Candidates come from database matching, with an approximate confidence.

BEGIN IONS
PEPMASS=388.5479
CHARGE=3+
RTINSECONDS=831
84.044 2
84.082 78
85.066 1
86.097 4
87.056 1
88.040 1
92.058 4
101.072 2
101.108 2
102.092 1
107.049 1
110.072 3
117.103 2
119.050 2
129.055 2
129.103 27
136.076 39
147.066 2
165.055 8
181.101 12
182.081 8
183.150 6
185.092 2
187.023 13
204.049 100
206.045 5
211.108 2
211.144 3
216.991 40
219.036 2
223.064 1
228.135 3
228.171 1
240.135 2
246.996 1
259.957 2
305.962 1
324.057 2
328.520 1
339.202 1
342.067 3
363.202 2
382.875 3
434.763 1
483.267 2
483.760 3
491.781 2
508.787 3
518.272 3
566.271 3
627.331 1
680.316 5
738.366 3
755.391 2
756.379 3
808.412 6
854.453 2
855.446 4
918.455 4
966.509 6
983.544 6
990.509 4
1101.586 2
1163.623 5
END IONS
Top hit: KVQKNRNNY
Certainty: 0.99
Lower-ranked matches: nothing close
PTMs: none; Theoretical neutral mass: 1162.6207 Da; Error: +1.0 ppm; Share of listed intensity explained: 35%; Backbone bonds with an ion: 7 of 8; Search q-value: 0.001; Taxon: Homo sapiens
Marked peaks: 84.044 imm Q-NH3, 84.082 imm K-NH3, 87.056 imm N, 101.072 imm Q, 101.108 a1, 136.076 imm Y, 182.081 y1, 211.144 b2-NH3, 228.171 b2, 339.202 b3-NH3, 382.875 precursor-NH3+++, 434.763 b7++, 483.267 b8-NH3++, 491.781 b8++, 518.272 y8++, 566.271 y4, 680.316 y5, 808.412 y6

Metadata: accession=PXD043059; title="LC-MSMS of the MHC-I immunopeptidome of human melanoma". Species sampled: Homo sapiens. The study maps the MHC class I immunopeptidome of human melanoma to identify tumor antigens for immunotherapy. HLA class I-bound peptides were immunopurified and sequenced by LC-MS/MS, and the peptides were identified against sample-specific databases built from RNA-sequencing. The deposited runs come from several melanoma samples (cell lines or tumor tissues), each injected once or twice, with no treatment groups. Sample conditions: extract: MHC class I immunoprecipitated peptides. No protease step here; the peptides were measured undigested. Instrument = orbitrap.